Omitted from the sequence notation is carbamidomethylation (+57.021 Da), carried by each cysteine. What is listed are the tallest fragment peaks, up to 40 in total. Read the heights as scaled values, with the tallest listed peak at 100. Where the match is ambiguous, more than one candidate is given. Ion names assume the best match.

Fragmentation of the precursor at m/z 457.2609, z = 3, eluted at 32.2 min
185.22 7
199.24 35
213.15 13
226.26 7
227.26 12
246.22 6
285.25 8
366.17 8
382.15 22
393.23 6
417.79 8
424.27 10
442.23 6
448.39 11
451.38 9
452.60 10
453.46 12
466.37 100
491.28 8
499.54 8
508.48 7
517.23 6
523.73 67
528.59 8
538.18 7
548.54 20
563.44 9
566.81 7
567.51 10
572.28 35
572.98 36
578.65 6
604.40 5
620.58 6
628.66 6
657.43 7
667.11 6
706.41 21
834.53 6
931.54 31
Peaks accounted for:
y6 706.41
y7 +K 834.53
y7^2 417.79
y8 +P 931.54
y8^2 466.37
y9^2 +D 523.73
y10^2 +P 572.28
y10^3 382.15
b2 +LI 227.26
b10^2 548.54
b10^3 366.17
y10-H2O^2 563.44
a2 199.24
parent-H2O^3 451.38
Candidates:
* LIPDPKSESKQK, 0.99
Modifications: none | Molecular formula: C60H104N16O20 | Calculated monoisotopic mass: 1368.7613 Da | Mass error: -0.3 ppm | Cleavages seen: 6 of 11 | From protein: Protein kinase C (PRKCB, A0ABM5F0Z6) | Location: 208-219 | Observed mass: 1368.761 Da | Residues the ladder does not order: S7-K10, Q11-K12

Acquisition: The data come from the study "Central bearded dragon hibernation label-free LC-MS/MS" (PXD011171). Sample species: Pogona vitticeps. Protease used: trypsin. Mass spectrometer: Orbitrap Fusion Lumos. Expect fragment mass errors of up to 0.5 m/z.